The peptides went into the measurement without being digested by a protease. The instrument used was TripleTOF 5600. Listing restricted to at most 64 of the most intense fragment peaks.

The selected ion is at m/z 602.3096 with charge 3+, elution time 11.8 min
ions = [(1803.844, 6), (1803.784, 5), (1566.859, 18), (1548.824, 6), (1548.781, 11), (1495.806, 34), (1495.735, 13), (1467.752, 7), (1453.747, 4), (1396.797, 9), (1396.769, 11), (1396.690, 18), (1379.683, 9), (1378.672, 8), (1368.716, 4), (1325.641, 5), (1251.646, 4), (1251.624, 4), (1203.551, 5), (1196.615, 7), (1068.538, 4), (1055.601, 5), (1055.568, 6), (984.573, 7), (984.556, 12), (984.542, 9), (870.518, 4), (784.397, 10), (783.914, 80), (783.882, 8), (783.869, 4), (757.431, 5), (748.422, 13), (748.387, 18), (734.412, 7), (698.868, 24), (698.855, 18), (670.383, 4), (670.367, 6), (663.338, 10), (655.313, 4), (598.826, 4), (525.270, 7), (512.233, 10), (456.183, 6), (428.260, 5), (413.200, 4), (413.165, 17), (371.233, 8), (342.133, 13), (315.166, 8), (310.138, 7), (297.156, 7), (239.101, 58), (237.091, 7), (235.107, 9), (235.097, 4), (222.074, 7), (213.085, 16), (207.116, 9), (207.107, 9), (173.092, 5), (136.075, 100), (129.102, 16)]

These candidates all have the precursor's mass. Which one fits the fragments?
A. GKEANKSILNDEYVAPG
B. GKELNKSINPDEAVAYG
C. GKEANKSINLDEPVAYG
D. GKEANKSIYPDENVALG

Final answer: B, GKELNKSINPDEAVAYG.

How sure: 0.99
Assigned peaks:
- y2, 239.10
- y3, 310.14
- b3, 315.17
- b4, 428.26
- b6, 670.38
- b7, 757.43
- b8, 870.52
- b9, 984.54
- b11, 1196.62
- b11++, 598.83
- b12, 1325.64
- b12++, 663.34
- b13, 1396.69
- b13++, 698.86
- b14, 1495.81
- b14++, 748.39
- b15, 1566.86
- b15++, 783.91
- b3-H2O, 297.16
- b5-NH3, 525.27
- b13-H2O, 1378.67
- b13-NH3, 1379.68
- b15-H2O, 1548.78
- a13, 1368.72
- internal AY-CO, 207.12
- internal PD, 213.09
- internal AY, 235.11
- internal PDE, 342.13
- internal KEL, 371.23
- internal PDEA, 413.17
- internal PDEAV, 512.23
- Y immonium, 136.08